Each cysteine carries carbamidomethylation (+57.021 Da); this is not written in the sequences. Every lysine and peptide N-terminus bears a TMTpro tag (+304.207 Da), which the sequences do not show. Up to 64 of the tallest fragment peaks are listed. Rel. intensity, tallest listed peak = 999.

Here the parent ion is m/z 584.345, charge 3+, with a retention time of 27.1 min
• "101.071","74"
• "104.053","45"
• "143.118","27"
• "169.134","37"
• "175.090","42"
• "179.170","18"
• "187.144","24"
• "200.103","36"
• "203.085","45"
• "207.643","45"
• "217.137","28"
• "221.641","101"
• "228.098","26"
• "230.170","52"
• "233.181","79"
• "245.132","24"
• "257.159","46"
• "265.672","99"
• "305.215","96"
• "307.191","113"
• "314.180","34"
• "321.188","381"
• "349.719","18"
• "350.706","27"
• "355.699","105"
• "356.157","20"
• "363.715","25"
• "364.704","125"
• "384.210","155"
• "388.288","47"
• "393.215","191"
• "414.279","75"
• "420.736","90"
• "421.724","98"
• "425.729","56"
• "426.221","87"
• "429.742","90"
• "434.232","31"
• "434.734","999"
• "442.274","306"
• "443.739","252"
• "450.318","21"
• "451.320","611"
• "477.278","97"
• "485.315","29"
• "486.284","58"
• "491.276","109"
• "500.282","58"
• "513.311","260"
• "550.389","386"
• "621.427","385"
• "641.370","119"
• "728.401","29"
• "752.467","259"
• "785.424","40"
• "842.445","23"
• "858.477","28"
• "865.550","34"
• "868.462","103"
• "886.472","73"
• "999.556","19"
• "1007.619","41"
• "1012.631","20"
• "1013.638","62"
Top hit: HAQSGTIMAVK (99%)
Modifications: only the fixed ones
Elemental formula: C64[13C]14H133N17[15N]4O21S
Backbone bonds with an ion: 10 of 10
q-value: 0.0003
Protein's organism: Homo sapiens
Measured neutral mass: 1750.013 Da
Order taken from the database: none
Matched peaks: 101.071 = Imm-Q | 104.053 = Imm-M | 175.090 = internal MA-CO | 200.103 = internal AQ | 203.085 = internal MA | 217.137 = internal IM-CO | 221.641 = b1++ | 245.132 = internal IM | 257.159 = b2++ | 305.215 = tag ion | 321.188 = b3++ | 355.699 = b4-H2O++ | 364.704 = b4++ | 384.210 = b5-H2O++ | 393.215 = b5++ | 414.279 = a1 | 434.734 = b6-H2O++ | 442.274 = b1 | 443.739 = b6++ | 451.320 = y1 | 485.315 = a2 | 491.276 = b7-H2O++ | 500.282 = b7++ | 513.311 = b2 | 550.389 = y2 | 621.427 = y3 | 641.370 = b3 | 728.401 = b4 | 752.467 = y4 | 785.424 = b5 | 858.477 = a6 | 865.550 = y5 | 868.462 = b6-H2O | 886.472 = b6 | 999.556 = b7

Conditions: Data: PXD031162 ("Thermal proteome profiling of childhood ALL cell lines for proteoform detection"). This sample is of Homo sapiens origin. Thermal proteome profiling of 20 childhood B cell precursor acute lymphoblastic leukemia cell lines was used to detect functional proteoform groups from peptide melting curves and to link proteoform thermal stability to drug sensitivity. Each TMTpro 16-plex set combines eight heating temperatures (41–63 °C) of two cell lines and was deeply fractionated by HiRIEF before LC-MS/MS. Digestion: trypsin. MS/MS on Q Exactive HF, fragmentation by HCD.